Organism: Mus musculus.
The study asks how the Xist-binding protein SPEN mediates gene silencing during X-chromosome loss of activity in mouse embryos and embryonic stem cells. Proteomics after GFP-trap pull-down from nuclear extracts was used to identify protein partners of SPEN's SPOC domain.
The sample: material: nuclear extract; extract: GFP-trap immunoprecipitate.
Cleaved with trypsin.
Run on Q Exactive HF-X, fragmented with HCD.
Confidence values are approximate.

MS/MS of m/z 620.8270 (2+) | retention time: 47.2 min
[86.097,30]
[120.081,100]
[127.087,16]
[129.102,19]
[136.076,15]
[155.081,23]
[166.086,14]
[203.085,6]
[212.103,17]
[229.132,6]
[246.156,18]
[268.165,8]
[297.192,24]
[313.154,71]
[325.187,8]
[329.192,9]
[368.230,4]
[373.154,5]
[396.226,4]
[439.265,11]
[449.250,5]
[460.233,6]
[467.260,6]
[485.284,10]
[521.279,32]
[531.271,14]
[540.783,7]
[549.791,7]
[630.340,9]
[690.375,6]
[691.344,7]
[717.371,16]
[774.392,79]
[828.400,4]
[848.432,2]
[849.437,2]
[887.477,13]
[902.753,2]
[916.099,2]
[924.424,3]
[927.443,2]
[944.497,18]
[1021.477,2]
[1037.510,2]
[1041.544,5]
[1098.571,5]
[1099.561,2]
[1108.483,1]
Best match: AAGPGLGSVAMGPR
Confidence: 99%
Other possibilities: none found
PTMs: none; Formula: C52H89N17O16S; Theoretical neutral mass: 1239.6394 Da; Precursor error: +0.0 ppm; Matched intensity: 45%; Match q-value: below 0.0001; Protein match: AT-rich interactive domain-containing protein 1A (Arid1a, A2BH40); Taxon: Mus musculus; Measured neutral mass: 1239.639 Da
Marked peaks: 329.192: y3, 460.233: y4, 531.271: y5, 630.340: y6, 717.371: y7, 774.392: y8, 887.477: y9, 944.497: y10, 1041.544: y11, 521.279: y11(2+), 1098.571: y12, 549.791: y12(2+), 467.260: b6, 540.783: y12-H2O(2+), 449.250: b6-H2O, 439.265: a6, 212.103: GPG internal, 268.165: PGL internal, 325.187: GPGL internal, 86.097: imm. L/I